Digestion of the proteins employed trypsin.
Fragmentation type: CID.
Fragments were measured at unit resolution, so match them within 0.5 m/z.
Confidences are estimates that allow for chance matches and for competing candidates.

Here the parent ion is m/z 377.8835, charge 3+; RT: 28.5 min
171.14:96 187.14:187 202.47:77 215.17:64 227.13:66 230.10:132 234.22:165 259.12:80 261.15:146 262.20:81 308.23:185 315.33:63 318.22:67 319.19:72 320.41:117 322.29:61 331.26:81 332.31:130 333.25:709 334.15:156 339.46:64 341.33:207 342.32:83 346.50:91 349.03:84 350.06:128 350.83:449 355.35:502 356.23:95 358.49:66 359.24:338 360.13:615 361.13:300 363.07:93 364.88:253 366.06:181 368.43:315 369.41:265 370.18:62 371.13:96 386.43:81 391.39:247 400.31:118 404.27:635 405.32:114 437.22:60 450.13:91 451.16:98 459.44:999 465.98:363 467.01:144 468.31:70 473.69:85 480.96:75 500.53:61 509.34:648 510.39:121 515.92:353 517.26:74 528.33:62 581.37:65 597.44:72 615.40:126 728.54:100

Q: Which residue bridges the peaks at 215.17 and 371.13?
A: The interval measures 155.96 and matches arginine (R), residue mass 156.10.

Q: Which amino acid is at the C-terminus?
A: Residue: lysine (K).

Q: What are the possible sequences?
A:
  TLREDLAVSK [99%]

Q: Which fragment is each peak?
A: 187.14 [a2], 215.17 [b2], 234.22 [y2], 259.12 [y5++], 315.33 [y3-H2O], 333.25 [y3], 364.88 [b6++], 371.13 [b3], 391.39 [b7-H2O++], 400.31 [b7++], 404.27 [y4], 405.32 [y4 isotope], 459.44 [y8++], 515.92 [y9++], 517.26 [y5], 615.40 [b5], 728.54 [b6]